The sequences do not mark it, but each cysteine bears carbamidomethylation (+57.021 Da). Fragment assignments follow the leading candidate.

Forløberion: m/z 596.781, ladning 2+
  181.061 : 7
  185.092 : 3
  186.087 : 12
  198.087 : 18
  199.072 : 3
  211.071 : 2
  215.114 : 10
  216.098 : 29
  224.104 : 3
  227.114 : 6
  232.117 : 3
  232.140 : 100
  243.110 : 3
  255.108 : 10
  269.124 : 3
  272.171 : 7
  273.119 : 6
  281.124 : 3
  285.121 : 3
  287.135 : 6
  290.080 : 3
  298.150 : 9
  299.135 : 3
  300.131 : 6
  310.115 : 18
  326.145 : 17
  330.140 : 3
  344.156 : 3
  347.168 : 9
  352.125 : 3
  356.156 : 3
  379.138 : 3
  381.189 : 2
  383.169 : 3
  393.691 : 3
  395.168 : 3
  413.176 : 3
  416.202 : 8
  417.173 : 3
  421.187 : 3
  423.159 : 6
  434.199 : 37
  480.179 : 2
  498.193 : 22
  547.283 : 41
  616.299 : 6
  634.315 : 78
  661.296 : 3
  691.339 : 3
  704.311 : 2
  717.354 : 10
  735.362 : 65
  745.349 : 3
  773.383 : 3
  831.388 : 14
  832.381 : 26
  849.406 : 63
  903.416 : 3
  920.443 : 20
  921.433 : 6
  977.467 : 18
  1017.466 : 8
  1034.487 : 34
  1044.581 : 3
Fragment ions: 232.140 = y2+ | 634.315 = y6+ | 735.362 = y7+ | 849.406 = y8+ | 547.283 = y5+ | 434.199 = y4+ | 1034.487 = y11+ | 216.098 = b3+ | 832.381 = y8-NH3+ | 920.443 = y9+ | 198.087 = b3-H2O+ | 977.467 = y10+ | 326.145 = b5-H2O+ | 831.388 = y8-H2O+ | 186.087 = AN internal | 255.108 = b4-H2O+ | 215.114 = y2-NH3+ | 717.354 = y7-H2O+ | 347.168 = y3+ | 416.202 = y8-H2O++ | 1017.466 = y11-NH3+ | 616.299 = y6-H2O+ | 300.131 = GGAN internal | 287.135 = ANT internal | 273.119 = b4+ | 269.124 = ANT-H2O internal | 417.173 = y4-NH3+ | 330.140 = y3-NH3+ | 243.110 = GAN internal | 344.156 = b5+ | 903.416 = y9-NH3+
Proposed sequence: GTGGANTSLSN(deam)GR, highly likely
Cleavages seen: 10 of 12
From protein: Uncharacterized protein (LMXM_34_4690, E9B6Z8)
Residues: 97-109
Precursor neutral mass: 1191.547 Da

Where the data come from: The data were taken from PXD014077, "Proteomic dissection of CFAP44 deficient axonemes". Sample origin: Leishmania mexicana MHOM/GT/2001/U1103. Experimental condition: strain: MHOM/GT/2001/U1103 Cas9 T7; material: flagellar skeletons (axonemes) of promastigotes; genotype: parental (Cas9 T7); extract: detergent- and salt-insoluble flagellar skeleton fraction. The proteins underwent trypsin digestion. Run on Q Exactive, fragmented with HCD.